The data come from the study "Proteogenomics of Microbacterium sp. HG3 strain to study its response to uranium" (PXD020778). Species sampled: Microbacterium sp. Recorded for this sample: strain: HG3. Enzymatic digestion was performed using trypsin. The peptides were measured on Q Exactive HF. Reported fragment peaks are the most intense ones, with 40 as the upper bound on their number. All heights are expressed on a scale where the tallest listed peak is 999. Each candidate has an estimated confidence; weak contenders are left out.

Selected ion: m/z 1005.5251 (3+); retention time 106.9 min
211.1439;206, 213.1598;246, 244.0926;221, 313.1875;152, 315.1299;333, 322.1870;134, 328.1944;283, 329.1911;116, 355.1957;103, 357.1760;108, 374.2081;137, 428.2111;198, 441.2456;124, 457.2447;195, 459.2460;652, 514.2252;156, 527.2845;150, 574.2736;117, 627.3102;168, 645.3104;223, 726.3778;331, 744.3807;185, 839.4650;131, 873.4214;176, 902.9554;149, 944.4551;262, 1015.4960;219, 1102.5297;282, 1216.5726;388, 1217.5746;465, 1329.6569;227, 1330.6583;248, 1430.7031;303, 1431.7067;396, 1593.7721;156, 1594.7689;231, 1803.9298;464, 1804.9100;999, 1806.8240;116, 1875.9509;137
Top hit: LVDAGAQAIVTTAPLYTLNSAAEVADHFR (prob. 99%)
Modified residues: none
Chemical formula: C134H212N36O43
Calculated monoisotopic mass: 3013.5509 Da
Bond coverage: 17 of 28
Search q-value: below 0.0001
Residues the ladder does not order: L1-V2, D3-A6, Q7-A8, V10-L15, F28-R29
Annotation: int PL at 211.1439, b2 at 213.1598, int DAG at 244.0926, int QAI at 313.1875, int DAGA at 315.1299, y2 at 322.1870, int PLY at 374.2081, y7-H2O²⁺ at 428.2111, y3 at 459.2460, b6 at 527.2845, y4 at 574.2736, y5 at 645.3104, b8 at 726.3778, y6 at 744.3807, b9 at 839.4650, y7 at 873.4214, y8 at 944.4551, y9 at 1015.4960, y10 at 1102.5297, y11 at 1216.5726, y11 iso1 at 1217.5746, y12 at 1329.6569, y12 iso1 at 1330.6583, y13 at 1430.7031, y13 iso1 at 1431.7067, y14 at 1593.7721, y14 iso1 at 1594.7689